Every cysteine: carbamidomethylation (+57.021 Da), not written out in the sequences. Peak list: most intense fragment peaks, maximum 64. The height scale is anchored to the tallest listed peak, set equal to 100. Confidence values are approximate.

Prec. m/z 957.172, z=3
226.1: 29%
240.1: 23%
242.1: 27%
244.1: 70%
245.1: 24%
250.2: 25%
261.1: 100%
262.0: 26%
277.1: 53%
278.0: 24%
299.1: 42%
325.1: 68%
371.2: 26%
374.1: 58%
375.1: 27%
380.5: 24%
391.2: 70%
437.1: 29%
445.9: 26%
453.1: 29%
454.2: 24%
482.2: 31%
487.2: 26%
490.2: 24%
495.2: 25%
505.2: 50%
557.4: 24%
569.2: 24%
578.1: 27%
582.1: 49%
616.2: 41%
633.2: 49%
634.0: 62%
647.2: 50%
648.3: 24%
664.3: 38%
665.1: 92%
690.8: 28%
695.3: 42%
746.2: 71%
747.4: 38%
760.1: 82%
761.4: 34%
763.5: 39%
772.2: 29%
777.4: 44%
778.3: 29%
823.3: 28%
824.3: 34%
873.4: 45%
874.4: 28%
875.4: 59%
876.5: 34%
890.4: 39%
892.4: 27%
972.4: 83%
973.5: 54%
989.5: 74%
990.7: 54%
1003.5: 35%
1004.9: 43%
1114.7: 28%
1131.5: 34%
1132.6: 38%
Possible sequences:
1) QGLIDHILVFENYPVQQEIQMLNK (confidence 0.99)
Mods: none
Theoretical neutral mass: 2868.4844 Da
Intensity explained: 35%
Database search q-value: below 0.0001
Source protein: Plipastatin synthase subunit D (ppsD, P94459)
Protein's organism: Bacillus subtilis
Measured neutral mass: 2868.494 Da
Stretches of unproven order: Q1-L3, I4-H6, E11-N12, P14-V15, N23-K24
Annotation: y2+ = 261.1, y3+ = 374.1, y4+ = 505.2, y5+ = 633.2, y6+ = 746.2, y7+ = 875.4, y8+ = 1003.5, y9+ = 1131.5, b3+ = 299.1, b6+ = 664.3, b7+ = 777.4, b8+ = 890.4, b8++ = 445.9, b9+ = 989.5, b9++ = 495.2, b10++ = 569.2, b12++ = 690.8, b13++ = 772.2, y4-H2O+ = 487.2, b7+ isotope = 778.3, y7+ isotope = 876.5

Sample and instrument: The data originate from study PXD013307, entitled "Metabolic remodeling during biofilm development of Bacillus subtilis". Organism(s): Bacillus subtilis subsp. subtilis NCIB 3610 = ATCC 6051 = DSM 10. The sample: strain: NCIB 3610; material: pellicle biofilm cells; time: 28 h. Proteins were digested with trypsin. The spectra were recorded with HCD fragmentation. Fragment tolerance: 0.5 m/z.